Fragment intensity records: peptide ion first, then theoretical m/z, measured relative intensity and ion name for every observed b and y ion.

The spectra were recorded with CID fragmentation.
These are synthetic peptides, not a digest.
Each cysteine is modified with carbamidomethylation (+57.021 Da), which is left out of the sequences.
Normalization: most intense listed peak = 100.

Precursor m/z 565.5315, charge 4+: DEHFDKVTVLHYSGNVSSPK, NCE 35
[166.10,1] y3++
[191.57,1] b3++
[244.17,8] y2
[245.08,5] b2
[258.11,1] b6+++
[259.15,1] y5++
[291.14,1] b7+++
[316.17,1] y6++
[331.20,5] y3
[382.14,11] b3
[386.67,8] b6++
[388.20,2] y8++
[395.54,1] b10+++
[396.87,2] y11+++
[418.23,23] y4
[429.89,2] y12+++
[436.20,31] b7++
[441.22,16] b11+++
[463.58,3] y13+++
[469.73,10] y9++
[486.72,12] b8++
[495.58,15] b12+++
[496.60,9] y14+++
[517.30,10] y5
[524.59,24] b13+++
[529.20,11] b4
[538.26,19] y10++
[539.30,27] y15+++
[543.59,8] b14+++
[577.64,3] y16+++
[581.61,11] b15+++
[592.80,3] b10++
[594.80,10] y11++
[614.63,6] b16+++
[626.66,29] y17+++
[631.34,6] y6
[643.64,3] b17+++
[644.23,39] b5
[644.34,39] y12++
[661.33,65] b11++
[672.65,47] b18+++
[688.36,27] y7
[694.86,100] y13++
[705.00,2] b19+++
[742.86,7] b12++
[744.40,19] y14++
[772.33,22] b6
[775.39,36] y8
[786.38,2] b13++
[808.44,1] y15++
[814.89,4] b14++
[865.96,1] y16++
[871.91,24] b15++
[938.46,15] y9
[939.49,8] y17++
[972.44,1] b8
[1008.48,1] b18++
[1071.51,1] b9
[1072.54,1] y19++
[1075.52,2] y10
[1184.59,1] b10
[1188.60,1] y11

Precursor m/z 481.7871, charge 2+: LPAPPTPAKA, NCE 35
[211.14,24] b2
[218.15,3] y2
[244.15,1] y5++
[282.18,28] b3
[289.19,1] y3
[292.67,2] y6++
[341.20,51] y7++
[376.72,17] y8++
[379.23,4] b4
[386.24,11] y4
[425.25,100] y9++
[437.26,12] b9++
[476.29,1] b5
[487.29,1] y5
[577.33,11] b6
[584.34,26] y6
[674.39,1] b7
[681.39,97] y7
[745.42,30] b8
[752.43,41] y8
[849.48,6] y9
[873.52,1] b9

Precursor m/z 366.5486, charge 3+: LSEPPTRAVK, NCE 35
[147.11,1] y1
[159.11,1] y3++
[201.12,12] b2
[237.16,1] y4++
[246.18,1] y2
[287.69,1] y5++
[330.17,2] b3
[336.21,1] y6++
[384.74,49] y7++
[391.21,1] b7++
[426.73,1] b8++
[427.22,1] b4
[449.26,59] y8++
[473.32,1] y4
[476.27,1] b9++
[492.78,100] y9++
[574.37,1] y5
[671.42,1] y6
[768.47,1] y7
[781.42,1] b7
[852.46,1] b8

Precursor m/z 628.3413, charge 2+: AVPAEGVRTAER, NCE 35
[175.12,1] y1
[268.17,1] b3
[304.16,1] y2
[339.20,1] b4
[366.21,1] y6++
[375.20,2] y3
[390.72,2] b8++
[394.72,32] y7++
[441.25,1] b9++
[459.24,3] y8++
[468.25,1] b5
[476.25,8] y4
[494.76,1] y9++
[525.27,2] b6
[541.29,1] b11++
[543.29,100] y10++
[592.82,4] y11++
[632.35,1] y5
[731.42,1] y6
[780.44,4] b8
[788.44,3] y7
[881.48,1] b9
[917.48,1] y8
[952.52,2] b10
[988.52,1] y9
[1081.56,41] b11
[1085.57,4] y10
[1184.64,1] y11

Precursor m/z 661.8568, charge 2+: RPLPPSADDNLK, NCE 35
[254.16,17] b2
[260.20,10] y2
[338.17,1] y6++
[360.21,2] b7++
[367.25,35] b3
[374.24,36] y3
[381.69,1] y7++
[417.73,2] b8++
[430.21,2] y8++
[464.30,5] b4
[475.24,8] b9++
[478.74,7] y9++
[489.27,72] y4
[532.26,35] b10++
[535.28,1] y10++
[588.80,39] b11++
[604.29,9] y5
[648.38,10] b6
[675.33,5] y6
[719.42,13] b7
[762.36,4] y7
[834.45,100] b8
[859.42,5] y8
[949.47,72] b9
[956.47,47] y9
[1063.52,58] b10
[1069.55,9] y10
[1166.61,22] y11
[1176.60,60] b11

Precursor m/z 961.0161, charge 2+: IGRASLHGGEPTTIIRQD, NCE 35
[327.21,3] b3
[398.25,3] b4
[418.20,2] y3
[425.24,1] b9++
[485.28,4] b5
[489.76,1] b10++
[531.29,3] y4
[538.29,1] b11++
[565.30,1] y10++
[598.37,6] b6
[639.33,7] b13++
[644.37,4] y5
[662.34,5] y12++
[695.88,7] b14++
[735.43,17] b7
[745.42,6] y6
[752.42,9] b15++
[762.39,3] y14++
[792.45,7] b8
[797.91,2] y15++
[830.47,32] b16++
[846.47,11] y7
[849.47,6] b9
[875.96,13] y16++
[894.50,100] b17++
[904.47,58] y17++
[943.52,100] y8
[978.51,46] b10
[1072.56,3] y9
[1075.56,1] b11
[1129.58,6] y10
[1176.61,3] b12
[1186.61,18] y11
[1277.66,4] b13
[1323.67,13] y12
[1390.74,7] b14
[1436.75,3] y13
[1503.83,5] b15
[1523.78,5] y14
[1594.82,8] y15
[1659.93,2] b16
[1750.92,1] y16

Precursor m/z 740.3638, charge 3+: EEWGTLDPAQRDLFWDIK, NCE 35
[259.09,4] b2
[260.20,4] y2
[354.69,1] y5++
[375.22,1] y3
[411.23,1] y6++
[445.17,4] b3
[468.74,1] y7++
[502.19,2] b4
[546.80,4] y8++
[561.30,4] y4
[603.24,2] b5
[646.34,3] y10++
[694.87,100] y11++
[708.37,11] y5
[716.33,4] b6
[752.38,65] y12++
[756.36,2] b13++
[808.93,86] y13++
[821.46,4] y6
[831.35,6] b7
[859.45,33] y14++
[887.96,67] y15++
[928.40,1] b8
[936.48,2] y7
[981.00,33] y16++
[999.44,1] b9
[1036.99,1] b17++
[1045.52,1] y17++
[1092.58,1] y8
[1220.64,2] y9
[1388.73,1] y11
[1503.76,1] y12

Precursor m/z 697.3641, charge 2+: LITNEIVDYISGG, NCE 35
[220.09,16] y3
[227.18,1] b2
[328.22,3] b3
[333.18,13] y4
[442.27,10] b4
[496.24,22] y5
[571.31,17] b5
[611.27,100] y6
[684.39,52] b6
[710.34,43] y7
[783.46,86] b7
[823.42,25] y8
[898.49,26] b8
[952.46,6] y9
[1061.55,29] b9
[1066.51,4] y10
[1167.55,2] y11
[1174.64,64] b10
[1261.67,7] b11
[1280.64,1] y12

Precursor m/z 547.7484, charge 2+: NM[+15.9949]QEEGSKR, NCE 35
[175.12,31] y1
[224.14,1] y4++
[262.09,35] b2
[303.21,7] y2
[353.18,2] y6++
[390.14,18] b3
[390.25,18] y3
[417.21,17] y7++
[447.27,56] y4
[490.73,50] y8++
[519.19,65] b4
[576.31,55] y5
[648.23,14] b5
[705.25,61] b6
[705.35,61] y6
[792.28,8] b7
[833.41,100] y7
[920.38,9] b8
[980.45,1] y8

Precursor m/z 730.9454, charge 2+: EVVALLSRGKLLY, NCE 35
[229.12,8] b2
[295.17,7] y2
[328.19,11] b3
[399.22,18] b4
[408.25,4] y3
[418.75,1] y7++
[434.77,1] b8++
[463.28,1] b9++
[475.30,1] y8++
[512.31,26] b5
[527.32,9] b10++
[531.84,5] y9++
[536.34,4] y4
[567.36,17] y10++
[583.87,81] b11++
[593.37,13] y5
[616.89,28] y11++
[625.39,15] b6
[640.41,100] b12++
[666.42,5] y12++
[712.42,7] b7
[749.47,16] y6
[836.50,59] y7
[868.53,34] b8
[925.55,13] b9
[949.58,63] y8
[1053.64,74] b10
[1062.67,30] y9
[1133.70,30] y10
[1166.73,21] b11
[1232.77,10] y11
[1279.81,1] b12

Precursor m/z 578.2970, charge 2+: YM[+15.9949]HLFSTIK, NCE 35
[260.20,2] y2
[311.11,20] b2
[354.66,1] b5++
[354.72,1] y6++
[361.24,3] y3
[398.18,1] b6++
[423.25,50] y7++
[448.16,26] b3
[448.28,26] y4
[448.70,26] b7++
[496.77,14] y8++
[505.24,1] b8++
[561.25,21] b4
[595.34,28] y5
[708.32,35] b5
[708.43,35] y6
[795.35,2] b6
[845.49,100] y7
[896.40,4] b7
[992.52,3] y8
[1009.48,9] b8

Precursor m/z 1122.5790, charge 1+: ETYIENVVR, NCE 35
[373.26,3] y3
[394.16,2] b3
[487.30,86] y4
[507.24,6] b4
[616.34,5] y5
[636.29,2] b5
[729.43,7] y6
[750.33,5] b6
[849.40,12] b7
[892.49,14] y7
[948.47,3] b8
[993.54,100] y8